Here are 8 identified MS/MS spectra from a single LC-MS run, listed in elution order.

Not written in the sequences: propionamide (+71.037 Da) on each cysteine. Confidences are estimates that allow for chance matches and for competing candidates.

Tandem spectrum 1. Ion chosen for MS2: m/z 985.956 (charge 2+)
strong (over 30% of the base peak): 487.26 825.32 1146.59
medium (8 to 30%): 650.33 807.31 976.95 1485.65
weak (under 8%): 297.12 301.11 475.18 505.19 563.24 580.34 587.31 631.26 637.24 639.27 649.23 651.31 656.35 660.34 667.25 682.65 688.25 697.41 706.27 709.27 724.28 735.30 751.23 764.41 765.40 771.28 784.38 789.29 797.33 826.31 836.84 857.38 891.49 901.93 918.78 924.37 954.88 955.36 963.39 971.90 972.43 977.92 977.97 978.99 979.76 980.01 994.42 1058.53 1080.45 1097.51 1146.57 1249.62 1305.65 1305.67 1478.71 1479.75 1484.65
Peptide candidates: {"SGSSSSSSGTPASQLYPQSR": "high"}
Monoisotopic mass: 1969.8977 Da
Interpreted peaks:
* 487.26 = y4
* 650.33 = y5
* 1146.59 = y10
* 667.25 = b8
* 724.28 = b9
* 825.32 = b10
* 1080.45 = b13
* 1484.65 = b16
* 301.11 = b4-H2O
* 475.18 = b6-H2O
* 706.27 = b9-H2O
* 807.31 = b10-H2O
* 797.33 = a10
* 976.95 = prec-H2O²⁺
* 660.34 = internal PASQLY
* 1485.65 = b16 isotope

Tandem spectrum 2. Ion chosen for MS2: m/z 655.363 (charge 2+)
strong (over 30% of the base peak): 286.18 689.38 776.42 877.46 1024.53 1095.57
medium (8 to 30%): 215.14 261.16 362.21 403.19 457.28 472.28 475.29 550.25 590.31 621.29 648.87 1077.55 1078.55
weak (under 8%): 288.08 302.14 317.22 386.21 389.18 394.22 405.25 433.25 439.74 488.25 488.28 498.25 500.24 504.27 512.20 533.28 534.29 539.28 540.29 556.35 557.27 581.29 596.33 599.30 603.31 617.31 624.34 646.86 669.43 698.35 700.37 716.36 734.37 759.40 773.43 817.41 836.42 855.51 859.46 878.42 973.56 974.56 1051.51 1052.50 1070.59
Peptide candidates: {"TLAFTSVDLTNK": "very high"}
Monoisotopic mass: 1308.6925 Da
Interpreted peaks:
* 261.16 = y2
* 362.21 = y3
* 475.29 = y4
* 590.31 = y5
* 689.38 = y6
* 776.42 = y7
* 877.46 = y8
* 1024.53 = y9
* 1095.57 = y10
* 215.14 = b2
* 286.18 = b3
* 433.25 = b4
* 534.29 = b5
* 457.28 = y4-H2O
* 759.40 = y7-NH3
* 859.46 = y8-H2O
* 1077.55 = y10-H2O
* 1078.55 = y10-NH3
* 539.28 = y10-H2O²⁺
* 603.31 = b6-H2O
* 817.41 = b8-H2O
* 405.25 = a4
* 302.14 = internal SVD
* 403.19 = internal TSVD

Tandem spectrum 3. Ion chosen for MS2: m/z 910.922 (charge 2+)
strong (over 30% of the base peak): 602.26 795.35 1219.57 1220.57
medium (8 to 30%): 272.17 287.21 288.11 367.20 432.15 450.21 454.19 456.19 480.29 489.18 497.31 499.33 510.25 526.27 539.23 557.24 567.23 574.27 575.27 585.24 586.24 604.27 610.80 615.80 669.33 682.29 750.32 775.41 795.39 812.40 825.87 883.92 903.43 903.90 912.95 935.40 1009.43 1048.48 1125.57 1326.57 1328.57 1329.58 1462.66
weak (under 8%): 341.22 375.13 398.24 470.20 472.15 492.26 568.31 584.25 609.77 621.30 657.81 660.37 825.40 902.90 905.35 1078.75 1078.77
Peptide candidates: {"GIGMNEPLVDCEGYPR": "very high"}
Monoisotopic mass: 1819.8233 Da
Interpreted peaks:
* 272.17 = y2
* 492.26 = y4
* 621.30 = y5
* 795.35 = y6
* 1009.43 = y8
* 1219.57 = y10
* 1462.66 = y12
* 825.87 = y14²⁺
* 602.26 = b6
* 812.40 = b8
* 1329.58 = b12
* 604.27 = y5-NH3
* 456.19 = b5-NH3
* 584.25 = b6-H2O
* 585.24 = b6-NH3
* 682.29 = b7-NH3
* 795.39 = b8-NH3
* 574.27 = a6
* 375.13 = internal MNE
* 432.15 = internal GMNE
* 1220.57 = y10 isotope

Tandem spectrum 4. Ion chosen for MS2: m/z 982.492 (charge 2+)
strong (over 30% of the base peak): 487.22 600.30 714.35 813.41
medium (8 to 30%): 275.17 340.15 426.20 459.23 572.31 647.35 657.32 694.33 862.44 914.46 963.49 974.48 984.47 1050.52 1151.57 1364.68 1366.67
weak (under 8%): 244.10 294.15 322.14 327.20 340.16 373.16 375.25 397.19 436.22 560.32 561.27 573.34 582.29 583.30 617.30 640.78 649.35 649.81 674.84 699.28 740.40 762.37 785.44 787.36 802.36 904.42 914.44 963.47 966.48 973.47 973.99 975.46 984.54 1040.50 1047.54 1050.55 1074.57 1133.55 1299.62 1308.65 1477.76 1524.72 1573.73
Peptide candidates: {"KNEDLGQEEIVQLCM[+15.9949]K": "high"}
Monoisotopic mass: 1962.9391 Da
Interpreted peaks:
* 294.15 = y2
* 1050.52 = y8
* 1364.68 = y11
* 1477.76 = y12
* 487.22 = b4
* 600.30 = b5
* 657.32 = b6
* 914.44 = b8
* 582.29 = b5-H2O
* 1366.67 = b12-NH3
* 572.31 = a5
* 973.47 = prec-H2O²⁺

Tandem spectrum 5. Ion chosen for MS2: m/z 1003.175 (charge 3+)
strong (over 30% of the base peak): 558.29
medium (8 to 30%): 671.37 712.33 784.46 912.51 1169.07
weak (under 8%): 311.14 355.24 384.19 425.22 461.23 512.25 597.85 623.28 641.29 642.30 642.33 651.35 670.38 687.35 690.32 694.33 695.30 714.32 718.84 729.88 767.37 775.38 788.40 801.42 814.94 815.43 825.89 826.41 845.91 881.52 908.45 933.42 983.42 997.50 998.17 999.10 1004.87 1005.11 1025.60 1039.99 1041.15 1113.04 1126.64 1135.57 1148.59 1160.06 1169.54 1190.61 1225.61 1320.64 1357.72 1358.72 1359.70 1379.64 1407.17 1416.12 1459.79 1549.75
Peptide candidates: {"SPQAQEAPVNIDEGLTGCTIQLLPAQDK": "very high"}
Monoisotopic mass: 3006.4968 Da
Interpreted peaks:
* 461.23 = y4
* 558.29 = y5
* 671.37 = y6
* 784.46 = y7
* 912.51 = y8
* 1025.60 = y9
* 1126.64 = y10
* 1357.72 = y12
* 729.88 = y13²⁺
* 814.94 = y15²⁺
* 1148.59 = y21²⁺
* 384.19 = b4
* 512.25 = b5
* 641.29 = b6
* 712.33 = b7
* 908.45 = b9
* 1135.57 = b11
* 1379.64 = b13
* 1549.75 = b15
* 642.33 = y11-NH3²⁺
* 623.28 = b6-H2O
* 695.30 = b7-NH3
* 997.50 = prec-NH3³⁺
* 355.24 = internal IQL
* 1358.72 = y12 isotope

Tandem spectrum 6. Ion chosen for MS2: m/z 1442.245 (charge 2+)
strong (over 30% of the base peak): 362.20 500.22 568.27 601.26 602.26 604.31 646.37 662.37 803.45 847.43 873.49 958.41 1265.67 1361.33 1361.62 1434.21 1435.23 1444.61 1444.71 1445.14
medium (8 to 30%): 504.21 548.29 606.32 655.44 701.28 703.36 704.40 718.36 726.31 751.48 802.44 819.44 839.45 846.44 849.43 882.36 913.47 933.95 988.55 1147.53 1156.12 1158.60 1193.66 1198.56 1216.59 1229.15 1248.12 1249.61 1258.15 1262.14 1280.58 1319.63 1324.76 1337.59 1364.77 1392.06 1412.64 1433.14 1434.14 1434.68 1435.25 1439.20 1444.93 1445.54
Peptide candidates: {"LQDAFSAIGQNADLDLPQIAVVGGQSAGK": "high"}
Monoisotopic mass: 2882.4774 Da
Interpreted peaks:
* 362.20 = y4
* 604.31 = y7
* 703.36 = y8
* 802.44 = y9
* 873.49 = y10
* 1324.76 = y14
* 846.44 = b8
* 1216.59 = b12
* 1444.71 = b14
* 1193.66 = y13-H2O

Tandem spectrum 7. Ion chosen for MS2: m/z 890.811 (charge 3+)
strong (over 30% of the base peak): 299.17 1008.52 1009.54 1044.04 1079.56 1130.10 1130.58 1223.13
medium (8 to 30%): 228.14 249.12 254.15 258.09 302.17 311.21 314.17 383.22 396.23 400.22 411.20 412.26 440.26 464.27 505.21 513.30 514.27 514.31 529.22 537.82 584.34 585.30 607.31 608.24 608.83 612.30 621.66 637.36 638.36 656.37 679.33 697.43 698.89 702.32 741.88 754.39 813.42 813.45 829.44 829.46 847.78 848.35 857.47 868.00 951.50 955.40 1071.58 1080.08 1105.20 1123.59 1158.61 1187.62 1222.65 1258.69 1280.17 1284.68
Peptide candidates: {"INALTAASEAACLIVSVDETIKNPR": "high"}
Monoisotopic mass: 2669.4058 Da
Interpreted peaks:
* 514.31 = y4
* 857.47 = y7
* 1071.58 = y9
* 1158.61 = y10
* 829.46 = y14²⁺
* 1008.52 = y18²⁺
* 1044.04 = y19²⁺
* 1079.56 = y20²⁺
* 1130.10 = y21²⁺
* 299.17 = b3
* 412.26 = b4
* 513.30 = b5
* 584.34 = b6
* 637.36 = b7-H2O
* 400.22 = internal NALT

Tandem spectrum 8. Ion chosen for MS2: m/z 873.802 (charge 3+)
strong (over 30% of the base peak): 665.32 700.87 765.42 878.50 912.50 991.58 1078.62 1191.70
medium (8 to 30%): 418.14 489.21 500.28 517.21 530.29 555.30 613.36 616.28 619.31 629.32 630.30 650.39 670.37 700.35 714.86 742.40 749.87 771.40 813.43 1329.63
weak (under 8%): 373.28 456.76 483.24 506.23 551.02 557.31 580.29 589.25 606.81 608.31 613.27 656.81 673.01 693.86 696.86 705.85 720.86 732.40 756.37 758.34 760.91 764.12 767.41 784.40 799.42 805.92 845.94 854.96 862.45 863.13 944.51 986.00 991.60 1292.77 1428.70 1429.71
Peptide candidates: {"IEKELEAVCQDVLSLLDNYLIK": "very high"}
Monoisotopic mass: 2618.3877 Da
Interpreted peaks:
* 373.28 = y3
* 650.39 = y5
* 765.42 = y6
* 878.50 = y7
* 991.58 = y8
* 1078.62 = y9
* 1191.70 = y10
* 500.28 = b4
* 613.36 = b5
* 742.40 = b6
* 813.43 = b7
* 912.50 = b8
* 456.76 = b8²⁺
* 1329.63 = b11
* 665.32 = b11²⁺
* 1428.70 = b12
* 714.86 = b12²⁺
* 771.40 = b13²⁺
* 845.94 = y14-NH3²⁺
* 483.24 = b4-NH3
* 656.81 = b11-NH3²⁺
* 705.85 = b12-H2O²⁺
* 805.92 = b14-H2O²⁺
* 862.45 = b15-H2O²⁺
* 418.14 = internal CQD
* 506.23 = internal LDNY
* 517.21 = internal VCQD
* 1429.71 = b12 isotope

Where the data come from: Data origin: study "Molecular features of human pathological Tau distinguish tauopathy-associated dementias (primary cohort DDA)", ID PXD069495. Sample from Homo sapiens. Sample conditions: material: cerebral cortex; clinical group: Alzheimer disease; extract: sarkosyl-insoluble fraction. Proteolysis: trypsin. Instrument | timsTOF Pro.